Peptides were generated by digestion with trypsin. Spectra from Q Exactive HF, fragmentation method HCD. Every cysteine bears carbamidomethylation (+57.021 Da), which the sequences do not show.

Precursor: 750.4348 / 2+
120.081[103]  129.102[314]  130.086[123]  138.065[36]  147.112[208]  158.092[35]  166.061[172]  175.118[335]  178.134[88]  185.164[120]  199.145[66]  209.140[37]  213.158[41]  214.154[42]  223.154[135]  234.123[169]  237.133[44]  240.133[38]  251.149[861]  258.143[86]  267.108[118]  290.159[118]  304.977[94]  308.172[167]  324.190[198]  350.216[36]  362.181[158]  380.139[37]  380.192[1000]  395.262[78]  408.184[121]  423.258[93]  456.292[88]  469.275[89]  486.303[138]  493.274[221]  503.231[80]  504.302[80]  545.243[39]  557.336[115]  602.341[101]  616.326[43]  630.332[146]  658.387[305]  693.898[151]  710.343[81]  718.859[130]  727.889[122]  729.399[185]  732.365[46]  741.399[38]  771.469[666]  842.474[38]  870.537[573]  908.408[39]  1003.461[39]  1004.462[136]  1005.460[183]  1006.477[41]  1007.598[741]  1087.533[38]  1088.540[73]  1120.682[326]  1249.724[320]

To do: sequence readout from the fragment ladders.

The precursor m/z of 750.4348 at charge 2+ translates to a neutral mass of 1498.855 Da.

With water plus a proton (19.018) as the starting point, the y ladder from the C-terminus reads:
y1 175.118: +156.100 = R
y? 486.303: +311.185 = residues not identified by this step
y? 557.336: +71.033 = A
y? 658.387: +101.051 = T
y? 771.469: +113.082 = L/I
y? 870.537: +99.068 = V
y? 1007.598: +137.061 = H
y? 1120.682: +113.084 = L/I
y? 1249.724: +129.042 = E
What remains between the final y ion and the whole peptide (MH+)? 250.14 = possibly H + L/I (order not shown)

With a proton (1.007) as the starting point, the b ladder from the N-terminus reads:
b2 251.149: +250.142 = possibly H + L/I (order not shown)
b3 380.192: +129.043 = E
b4 493.274: +113.082 = L/I
b5 630.332: +137.058 = H
b6 729.399: +99.067 = V
b7 842.474: +113.075 = L/I

From these steps alone: (250.142 Da)ELHVLTA(311.185 Da)R. Read L as L or I.

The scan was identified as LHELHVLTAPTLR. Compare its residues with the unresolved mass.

Gap 250.142 -> LH (250.143)
Gap 311.185 -> PTL (311.185)
Its calculated mass is 1498.862 Da, and the precursor gives 1498.855.

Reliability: 0.99
Peak identities:
| m/z | ion |
|---|---|
| 158.092 | y1-NH3 |
| 175.118 | y1 |
| 185.164 | internal VL-CO |
| 209.140 | internal HV-CO |
| 213.158 | internal VL |
| 223.154 | a2 |
| 237.133 | internal HV |
| 251.149 | b2 |
| 267.108 | internal HE |
| 350.216 | internal LHV |
| 362.181 | b3-H2O |
| 380.192 | b3 |
| 469.275 | y4-NH3 |
| 486.303 | y4 |
| 493.274 | b4 |
| 504.302 | y9++ |
| 557.336 | y5 |
| 602.341 | a5 |
| 630.332 | b5 |
| 658.387 | y6 |
| 693.898 | y12++ |
| 729.399 | b6 |
| 771.469 | y7 |
| 842.474 | b7 |
| 870.537 | y8 |
| 1007.598 | y9 |
| 1120.682 | y10 |
| 1249.724 | y11 |